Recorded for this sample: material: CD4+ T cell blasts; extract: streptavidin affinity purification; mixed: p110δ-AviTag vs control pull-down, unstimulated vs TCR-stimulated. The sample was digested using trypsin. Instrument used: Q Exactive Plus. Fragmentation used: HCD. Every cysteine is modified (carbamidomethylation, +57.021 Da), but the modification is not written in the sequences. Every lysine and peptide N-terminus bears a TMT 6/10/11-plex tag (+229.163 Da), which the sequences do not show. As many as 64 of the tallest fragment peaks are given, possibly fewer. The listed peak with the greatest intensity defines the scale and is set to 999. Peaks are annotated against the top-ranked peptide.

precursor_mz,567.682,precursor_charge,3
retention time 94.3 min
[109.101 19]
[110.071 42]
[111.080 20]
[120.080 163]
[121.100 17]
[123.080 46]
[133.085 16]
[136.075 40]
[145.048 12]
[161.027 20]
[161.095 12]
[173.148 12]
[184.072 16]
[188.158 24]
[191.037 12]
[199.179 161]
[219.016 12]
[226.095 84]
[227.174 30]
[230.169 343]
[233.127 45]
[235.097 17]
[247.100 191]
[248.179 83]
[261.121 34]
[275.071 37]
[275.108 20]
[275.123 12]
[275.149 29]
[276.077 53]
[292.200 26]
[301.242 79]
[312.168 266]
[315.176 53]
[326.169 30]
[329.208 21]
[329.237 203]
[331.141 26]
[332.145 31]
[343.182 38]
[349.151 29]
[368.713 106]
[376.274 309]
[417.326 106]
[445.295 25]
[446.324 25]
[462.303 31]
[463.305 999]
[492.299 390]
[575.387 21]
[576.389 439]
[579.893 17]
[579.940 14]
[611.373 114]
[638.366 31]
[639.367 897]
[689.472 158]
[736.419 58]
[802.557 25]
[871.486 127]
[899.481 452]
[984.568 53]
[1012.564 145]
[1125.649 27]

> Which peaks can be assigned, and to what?
mz,ion
376.274,y1 +K
463.305,y2 +S
576.389,y3 +I
689.472,y4 +L
802.557,y5 +L
329.237,b1 +V
492.299,b2 +Y
639.367,b3 +F
736.419,b4 +P
899.481,b5 +Y
1012.564,b6 +L
1125.649,b7 +L
445.295,y2-H2O
301.242,a1
611.373,a3
871.486,a5
984.568,a6
199.179,internal LL-CO
227.174,internal LL
233.127,internal PY-CO
261.121,internal PY
120.080,immonium F
136.075,immonium Y
230.169,cleaved tag

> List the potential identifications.
VYFPYLLISK - 0.99

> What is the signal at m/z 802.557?
For m/z 802.557, the assignment is y5: the last 5 residues (LLISK), charge 1+.

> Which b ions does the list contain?
b1, b2, b3, b4, b5, b6 and b7.

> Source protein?
DNA polymerase delta catalytic subunit (Pold1, P52431), residues 795 to 804.